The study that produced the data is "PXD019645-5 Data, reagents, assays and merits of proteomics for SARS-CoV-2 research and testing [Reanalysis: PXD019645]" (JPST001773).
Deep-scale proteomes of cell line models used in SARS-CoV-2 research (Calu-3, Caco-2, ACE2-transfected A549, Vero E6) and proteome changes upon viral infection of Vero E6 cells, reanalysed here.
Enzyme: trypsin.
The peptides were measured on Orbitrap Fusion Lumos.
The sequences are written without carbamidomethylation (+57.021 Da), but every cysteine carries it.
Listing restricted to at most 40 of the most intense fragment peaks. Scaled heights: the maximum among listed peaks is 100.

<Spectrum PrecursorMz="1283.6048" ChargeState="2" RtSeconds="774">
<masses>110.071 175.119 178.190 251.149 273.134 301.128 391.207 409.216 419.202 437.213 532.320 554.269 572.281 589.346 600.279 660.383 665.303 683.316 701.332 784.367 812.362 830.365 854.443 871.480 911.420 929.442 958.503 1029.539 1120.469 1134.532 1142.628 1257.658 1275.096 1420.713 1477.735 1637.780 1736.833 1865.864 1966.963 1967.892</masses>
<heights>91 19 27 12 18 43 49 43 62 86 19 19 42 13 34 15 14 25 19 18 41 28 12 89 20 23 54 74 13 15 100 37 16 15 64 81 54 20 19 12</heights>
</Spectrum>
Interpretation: EGLHYTEVCGYDIASPNAGPLFR - almost certain, 99%
Molecular formula: C114H168N30O36S; Theoretical neutral mass: 2565.1958 Da
Interpreted peaks:
110.071: immonium H
175.119: y1
251.149: internal LH
273.134: internal HY-CO
301.128: internal HY
409.216: a4
419.202: b4-H2O
437.213: b4
532.320: y4
572.281: a5
589.346: y5
600.279: b5
660.383: y6
683.316: b6-H2O
701.332: b6
812.362: b7-H2O
830.365: b7
854.443: y8-NH3
871.480: y8
911.420: b8-H2O
929.442: b8
958.503: y9
1029.539: y10
1142.628: y11
1257.658: y12
1275.096: precursor-NH3(2+)
1420.713: y13
1477.735: y14
1637.780: y15
1736.833: y16
1865.864: y17
1966.963: y18